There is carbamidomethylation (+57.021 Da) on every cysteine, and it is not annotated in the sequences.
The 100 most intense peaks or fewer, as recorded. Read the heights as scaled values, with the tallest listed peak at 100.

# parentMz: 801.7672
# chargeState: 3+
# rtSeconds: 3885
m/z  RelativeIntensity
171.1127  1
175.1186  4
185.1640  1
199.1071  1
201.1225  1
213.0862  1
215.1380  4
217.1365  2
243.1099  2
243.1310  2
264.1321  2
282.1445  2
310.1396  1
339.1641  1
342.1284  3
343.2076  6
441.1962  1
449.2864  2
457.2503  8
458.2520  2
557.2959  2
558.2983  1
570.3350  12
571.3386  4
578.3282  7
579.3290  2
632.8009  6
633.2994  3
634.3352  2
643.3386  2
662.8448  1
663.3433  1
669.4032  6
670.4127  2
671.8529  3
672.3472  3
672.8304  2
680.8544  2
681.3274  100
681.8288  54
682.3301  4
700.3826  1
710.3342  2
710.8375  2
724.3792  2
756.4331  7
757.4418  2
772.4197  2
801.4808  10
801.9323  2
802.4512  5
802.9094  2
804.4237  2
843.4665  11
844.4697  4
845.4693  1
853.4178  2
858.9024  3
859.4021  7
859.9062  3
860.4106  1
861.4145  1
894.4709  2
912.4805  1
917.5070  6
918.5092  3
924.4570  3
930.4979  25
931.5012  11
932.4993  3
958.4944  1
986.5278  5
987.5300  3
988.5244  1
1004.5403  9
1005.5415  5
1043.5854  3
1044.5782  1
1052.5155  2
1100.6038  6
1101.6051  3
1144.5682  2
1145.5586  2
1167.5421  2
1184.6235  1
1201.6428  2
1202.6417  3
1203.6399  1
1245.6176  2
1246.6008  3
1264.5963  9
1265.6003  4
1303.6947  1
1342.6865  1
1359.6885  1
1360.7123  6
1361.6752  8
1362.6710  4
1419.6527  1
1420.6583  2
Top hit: VIVHEPEISPTTGISSSVLNPAR
Certainty: 0.99
Elemental formula: C105H175N29O35
Explained intensity: 41%
Bonds covered: 16 of 22
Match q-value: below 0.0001
Protein: CUB domain-containing protein (100123929, A0A7M7G876)
Peak identities: 171.1127 GI internal, 175.1186 y1, 185.1640 a2, 199.1071 PT internal, 201.1225 IS internal, 343.2076 y3, 449.2864 b4, 457.2503 y4, 458.2520 y4 isotope, 557.2959 PTTGIS internal, 558.2983 PTTGIS internal isotope, 570.3350 y5, 571.3386 y5 isotope, 578.3282 b5, 579.3290 b5 isotope, 643.3386 b12-H2O++, 669.4032 y6, 670.4127 y6 isotope, 671.8529 b13-H2O++, 680.8544 b13++, 700.3826 y14++, 756.4331 y7, 757.4418 y7 isotope, 804.4237 b7, 843.4665 y8, 844.4697 y8 isotope, 845.4693 y8 2nd isotope, 912.4805 y9-H2O, 917.5070 b8, 918.5092 b8 isotope, 930.4979 y9, 931.5012 y9 isotope, 932.4993 y9 2nd isotope, 986.5278 b9-H2O, 987.5300 b9-H2O isotope, 1004.5403 b9, 1005.5415 b9 isotope, 1043.5854 y10, 1100.6038 y11, 1101.6051 y11 isotope, 1184.6235 b11-H2O, 1201.6428 y12, 1202.6417 b11, 1203.6399 b11 isotope, 1303.6947 b12, 1342.6865 b13-H2O, 1360.7123 b13
Likely co-fragmented peptide: ELPPDQAEYCILR (2+), giving 724.3792 y5, 853.4178 y6, 924.4570 y7, 1052.5155 y8, 1167.5421 y9, 1264.5963 y10

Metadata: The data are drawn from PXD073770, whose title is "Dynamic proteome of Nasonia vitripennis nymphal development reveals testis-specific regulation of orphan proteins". Sample organism: Nasonia vitripennis. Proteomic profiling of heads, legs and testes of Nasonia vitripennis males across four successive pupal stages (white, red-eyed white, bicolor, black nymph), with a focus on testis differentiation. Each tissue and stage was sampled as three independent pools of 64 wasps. The protease here was trypsin. Note that the instrument was Q Exactive HF.